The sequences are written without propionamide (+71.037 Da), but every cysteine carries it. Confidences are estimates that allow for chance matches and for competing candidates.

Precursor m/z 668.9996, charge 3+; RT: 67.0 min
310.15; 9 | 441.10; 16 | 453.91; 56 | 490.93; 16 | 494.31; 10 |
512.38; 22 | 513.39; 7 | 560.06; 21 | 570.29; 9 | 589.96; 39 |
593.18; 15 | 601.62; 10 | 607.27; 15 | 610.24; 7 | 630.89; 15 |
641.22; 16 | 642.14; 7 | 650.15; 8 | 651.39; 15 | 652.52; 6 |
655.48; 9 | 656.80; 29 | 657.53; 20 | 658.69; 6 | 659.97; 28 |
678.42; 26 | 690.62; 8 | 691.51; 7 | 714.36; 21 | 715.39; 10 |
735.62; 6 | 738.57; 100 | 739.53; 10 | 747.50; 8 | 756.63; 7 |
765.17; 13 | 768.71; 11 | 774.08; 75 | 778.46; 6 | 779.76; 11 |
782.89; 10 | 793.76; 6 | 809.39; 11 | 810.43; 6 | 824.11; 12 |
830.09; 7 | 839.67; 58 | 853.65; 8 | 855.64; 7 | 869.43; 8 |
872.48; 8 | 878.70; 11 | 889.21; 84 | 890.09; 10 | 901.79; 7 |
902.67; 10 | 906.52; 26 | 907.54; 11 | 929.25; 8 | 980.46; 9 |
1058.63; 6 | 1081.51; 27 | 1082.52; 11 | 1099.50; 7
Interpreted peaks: 310.15 (b(3)-H2O), 453.91 (y(8)++), 494.31 (y(4)), 560.06 (y(10)++ or y(15)+++), 589.96 (b(11)-H2O++), 593.18 (y(16)+++), 607.27 (y(5)), 641.22 (y(11)++), 655.48 (b(12)-H2O++), 678.42 (y(6)), 738.57 (y(13)++), 747.50 (b(14)-H2O++), 756.63 (b(14)++), 774.08 (y(14)++), 809.39 (y(7)), 810.43 (y(7) M+1), 839.67 (y(15)++), 869.43 (b(8)-H2O), 889.21 (y(16)++), 906.52 (y(8)), 907.54 (y(8) M+1), 1081.51 (b(10)-H2O), 1082.52 (b(10)-H2O M+1), 1099.50 (b(10))
Call: EVVMAGHYPDPMALSFLK, 99%
PTMs: none | Monoisotopic mass: 2003.9849 Da | Precursor mass error: -3.9 ppm | Observed mass: 2003.977 Da

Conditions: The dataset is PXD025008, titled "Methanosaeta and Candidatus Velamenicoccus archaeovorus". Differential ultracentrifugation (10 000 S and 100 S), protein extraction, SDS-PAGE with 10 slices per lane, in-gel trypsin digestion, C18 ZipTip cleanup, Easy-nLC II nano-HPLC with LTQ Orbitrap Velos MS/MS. Conditions of this sample: run type: fraction series; organism: Methanosaeta and Candidatus Velamenicoccus archaeovorus (enrichment culture); material: cells; medium: methanogenic medium with limonene as carbon source; fraction: gel slice 10. Enzymatic digestion was performed using trypsin. For these measurements the instrument was LTQ Orbitrap Velos and fragmentation was done by CID. Fragments were measured at unit resolution, so match them within 0.5 m/z.